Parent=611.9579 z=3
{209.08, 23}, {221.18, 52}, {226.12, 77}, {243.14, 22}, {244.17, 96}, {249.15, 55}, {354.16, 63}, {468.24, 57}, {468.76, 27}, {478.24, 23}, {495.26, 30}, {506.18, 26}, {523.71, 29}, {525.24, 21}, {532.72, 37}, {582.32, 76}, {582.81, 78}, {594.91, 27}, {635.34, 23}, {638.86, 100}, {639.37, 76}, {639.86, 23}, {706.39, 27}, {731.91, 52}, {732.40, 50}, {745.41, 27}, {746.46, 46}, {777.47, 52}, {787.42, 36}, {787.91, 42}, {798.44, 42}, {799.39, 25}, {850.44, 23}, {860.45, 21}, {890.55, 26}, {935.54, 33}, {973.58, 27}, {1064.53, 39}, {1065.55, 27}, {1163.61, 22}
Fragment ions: y5 (635.34) | y6 (798.44) | y7 (935.54) | y7^2+ (468.24) | y8 (1064.53) | y8^2+ (532.72) | y9 (1163.61) | y9^2+ (582.32) | y10^2+ (638.86) | y11^2+ (731.91) | y8-18^2+ (523.71) | b3-18 (354.16) | b2-18 or y2-18 (226.12) | y2 or b2 (244.17) | y6 iso1 (799.39) | y8 iso1 (1065.55)
Putative IDs:
- ENQWLVEHYNNYPK (confidence 0.99)
Molecular formula: C84H116N22O25
Error: +2.0 ppm
Explained intensity: 48%
Cleavages seen: 7 of 13
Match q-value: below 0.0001
Protein: Geranylgeranyl reductase (Nmar_1514, A9A4V6)
Position in protein: 444-457
Species: Nitrosopumilus maritimus
Measured neutral mass: 1832.852 Da
Residues whose order the peaks leave open: E1-Q3, N10-K14

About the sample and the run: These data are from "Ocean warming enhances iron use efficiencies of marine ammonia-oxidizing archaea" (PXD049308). Sample source (organism): Nitrosopumilus maritimus SCM1. Experimental condition: strain: SCM1; material: whole cells; medium: trace metal clean medium with 1 mM ammonia. Protease for the digest: trypsin. Data acquired on Orbitrap Fusion. Low-resolution MS/MS; allow 0.5 m/z on fragment masses.